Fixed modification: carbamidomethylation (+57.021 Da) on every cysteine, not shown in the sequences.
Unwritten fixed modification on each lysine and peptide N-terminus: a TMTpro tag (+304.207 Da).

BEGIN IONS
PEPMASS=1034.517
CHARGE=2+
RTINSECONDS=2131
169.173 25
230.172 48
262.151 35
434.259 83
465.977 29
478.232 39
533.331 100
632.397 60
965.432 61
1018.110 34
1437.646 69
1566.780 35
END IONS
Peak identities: 262.151 = y_2 +SR, 478.232 = y_4 +SE, 965.432 = y_8, 434.259 = b_1 +E, 533.331 = b_2 +V, 632.397 = b_3 +V
Possible peptides: {"EVVPSTADATWESESR": "strong"}
Modified residues: only the fixed ones | Chemical formula: C82[13C]7H139N21[15N]2O33 | Calculated monoisotopic mass: 2067.0081 Da | Explained intensity: 61% | Backbone bonds with an ion: 6 of 15 | Species: Mus musculus | Precursor neutral mass: 2067.019 Da | Residues the ladder does not order: P4-D8, A9-E12, S13-E14, S15-R16

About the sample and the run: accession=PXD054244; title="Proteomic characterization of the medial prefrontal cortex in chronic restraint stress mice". Sample: Mus musculus. Experimental condition: material: medial prefrontal cortex. The enzyme used for digestion was trypsin. For these measurements the instrument was Orbitrap Fusion Lumos.